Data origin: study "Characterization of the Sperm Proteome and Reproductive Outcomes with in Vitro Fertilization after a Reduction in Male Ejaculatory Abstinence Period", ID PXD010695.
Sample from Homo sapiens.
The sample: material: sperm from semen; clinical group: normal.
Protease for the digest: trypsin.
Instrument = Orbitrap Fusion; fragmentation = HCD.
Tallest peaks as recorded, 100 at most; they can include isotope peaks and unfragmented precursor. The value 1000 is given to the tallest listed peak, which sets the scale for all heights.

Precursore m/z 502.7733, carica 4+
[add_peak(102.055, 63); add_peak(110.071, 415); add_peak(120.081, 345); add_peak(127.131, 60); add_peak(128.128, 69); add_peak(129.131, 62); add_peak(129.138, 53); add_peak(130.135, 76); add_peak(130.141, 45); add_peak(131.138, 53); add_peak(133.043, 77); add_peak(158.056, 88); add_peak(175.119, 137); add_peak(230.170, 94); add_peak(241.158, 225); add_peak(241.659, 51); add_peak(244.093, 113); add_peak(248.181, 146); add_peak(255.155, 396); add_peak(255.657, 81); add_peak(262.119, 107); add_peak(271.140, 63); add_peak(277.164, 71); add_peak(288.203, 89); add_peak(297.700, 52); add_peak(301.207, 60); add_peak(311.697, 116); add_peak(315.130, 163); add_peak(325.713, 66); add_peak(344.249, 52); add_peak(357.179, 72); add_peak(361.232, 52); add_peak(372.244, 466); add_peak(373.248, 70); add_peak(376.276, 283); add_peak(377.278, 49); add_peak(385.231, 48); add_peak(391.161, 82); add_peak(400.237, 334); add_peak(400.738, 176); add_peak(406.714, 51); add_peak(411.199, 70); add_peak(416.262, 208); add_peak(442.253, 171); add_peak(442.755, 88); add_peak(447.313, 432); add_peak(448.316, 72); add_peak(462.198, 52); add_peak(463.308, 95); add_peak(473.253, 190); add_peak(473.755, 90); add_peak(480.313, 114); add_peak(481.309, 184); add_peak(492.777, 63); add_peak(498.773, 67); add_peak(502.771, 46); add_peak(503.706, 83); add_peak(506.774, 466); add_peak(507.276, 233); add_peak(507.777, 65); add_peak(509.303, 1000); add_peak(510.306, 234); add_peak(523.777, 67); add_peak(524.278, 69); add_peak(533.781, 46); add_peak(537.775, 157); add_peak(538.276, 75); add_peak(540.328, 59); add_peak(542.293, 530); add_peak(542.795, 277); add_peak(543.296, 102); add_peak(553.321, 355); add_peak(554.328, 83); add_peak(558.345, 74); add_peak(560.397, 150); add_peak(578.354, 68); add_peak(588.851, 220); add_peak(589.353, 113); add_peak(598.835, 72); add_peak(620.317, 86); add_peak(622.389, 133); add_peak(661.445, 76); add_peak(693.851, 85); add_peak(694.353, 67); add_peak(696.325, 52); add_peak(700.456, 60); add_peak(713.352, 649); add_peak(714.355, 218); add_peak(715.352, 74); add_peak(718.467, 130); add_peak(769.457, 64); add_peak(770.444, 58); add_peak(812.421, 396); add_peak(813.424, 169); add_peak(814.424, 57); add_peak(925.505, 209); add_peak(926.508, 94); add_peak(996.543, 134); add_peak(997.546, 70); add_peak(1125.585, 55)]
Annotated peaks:
| m/z | ion |
|---|---|
| 175.119 | y1 |
| 288.203 | y2 |
| 416.262 | y3 |
| 553.321 | y4 |
| 277.164 | y4 2+ |
| 713.352 | y5 |
| 357.179 | y5 2+ |
| 812.421 | y6 |
| 406.714 | y6 2+ |
| 925.505 | y7 |
| 996.543 | y8 |
| 498.773 | y8 2+ |
| 1125.585 | y9 |
| 620.317 | y10 2+ |
| 693.851 | y11 2+ |
| 301.207 | b1 |
| 372.244 | b2 |
| 509.303 | b3 |
| 255.155 | b3 2+ |
| 622.389 | b4 |
| 311.697 | b4 2+ |
| 769.457 | b5 |
| 385.231 | b5 2+ |
| 442.253 | b6 2+ |
| 506.774 | b7 2+ |
| 542.293 | b8 2+ |
| 598.835 | b9 2+ |
| 696.325 | y5-NH3 |
| 533.781 | b8-NH3 2+ |
| 344.249 | a2 |
| 481.309 | a3 |
| 502.771 | p 4+ |
| 244.093 | internal-NE |
| 262.119 | internal-FN |
| 315.130 | internal-NEA |
| 391.161 | internal-FNE |
| 462.198 | internal-FNEA |
| 102.055 | immonium E |
| 110.071 | immonium H |
| 120.081 | immonium F |
| 133.043 | immonium C(cam) |
| 230.170 | intact tag |
| 127.131 | reporter ion |
| 128.128 | reporter ion |
| 129.131 | reporter ion |
| 129.138 | reporter ion |
| 130.135 | reporter ion |
| 130.141 | reporter ion |
| 131.138 | reporter ion |
| 255.657 | b3 2+ iso1 |
| 373.248 | b2 iso1 |
| 442.755 | b6 2+ iso1 |
| 507.276 | b7 2+ iso1 |
| 507.777 | b7 2+ iso2 |
| 510.306 | b3 iso1 |
| 542.795 | b8 2+ iso1 |
| 543.296 | b8 2+ iso2 |
| 554.328 | y4 iso1 |
| 694.353 | y11 2+ iso1 |
| 714.355 | y5 iso1 |
| 715.352 | y5 iso2 |
| 813.424 | y6 iso1 |
| 814.424 | y6 iso2 |
| 926.508 | y7 iso1 |
| 997.546 | y8 iso1 |
ID: [TMT6plex]-AAHIFNEALVC[Carbamidomethyl]HQIR (prob. 99%)
Modifications: a TMT 6/10/11-plex tag on the N-terminus and carbamidomethylation on C11
Formula: C86[13C]4H143N26[15N]O23S
Theoretical neutral mass: 2007.0675 Da
Backbone bonds with an ion: 14 of 14
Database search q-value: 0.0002
Protein: Unconventional myosin-Ib (MYO1B, O43795)
Position in protein: 603-617
Species: Homo sapiens
Neutral mass: 2007.064 Da
Residues whose order the peaks leave open: none